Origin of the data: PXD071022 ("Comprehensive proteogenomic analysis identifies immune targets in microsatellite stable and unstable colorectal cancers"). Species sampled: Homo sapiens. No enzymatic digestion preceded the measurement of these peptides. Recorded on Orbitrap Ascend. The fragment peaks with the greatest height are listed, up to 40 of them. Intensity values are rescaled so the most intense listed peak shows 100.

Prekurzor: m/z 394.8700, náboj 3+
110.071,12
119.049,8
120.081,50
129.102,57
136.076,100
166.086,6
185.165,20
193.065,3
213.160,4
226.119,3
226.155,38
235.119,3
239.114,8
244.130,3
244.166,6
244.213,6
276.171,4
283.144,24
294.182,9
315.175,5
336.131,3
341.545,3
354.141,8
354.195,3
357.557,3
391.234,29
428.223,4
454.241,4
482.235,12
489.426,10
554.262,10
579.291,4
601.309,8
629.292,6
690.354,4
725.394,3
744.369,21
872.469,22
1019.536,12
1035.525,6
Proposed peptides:
  YFKDTHPKF 99%
Mods: none | Elemental formula: C58H79N13O14 | Mass error: +1.0 ppm | Bonds covered: 7 of 8 | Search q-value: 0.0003 | Protein: NADH-cytochrome b5 reductase 3 (CYB5R3, P00387) | Protein positions: 113-121 | Taxon: Homo sapiens
Annotation:
110.071,12 imm. H
119.049,8 ?
120.081,50 imm. F
129.102,57 ?
136.076,100 imm. Y
166.086,6 y1
185.165,20 ?
193.065,3 ?
213.160,4 ?
226.119,3 ?
226.155,38 internal-PK
235.119,3 internal-HP
239.114,8 internal-TH
244.130,3 internal-KD
244.166,6 ?
244.213,6 ?
276.171,4 y2-H2O
283.144,24 a2
294.182,9 y2
315.175,5 y5²⁺
336.131,3 internal-DTH-H2O
341.545,3 ?
354.141,8 internal-DTH
354.195,3 ?
357.557,3 ?
391.234,29 y3
428.223,4 y7-NH3²⁺
454.241,4 ?
482.235,12 internal-KDTH
489.426,10 ?
554.262,10 b4
579.291,4 ?
601.309,8 ?
629.292,6 ?
690.354,4 ?
725.394,3 ?
744.369,21 y6
872.469,22 y7
1019.536,12 y8
1035.525,6 ?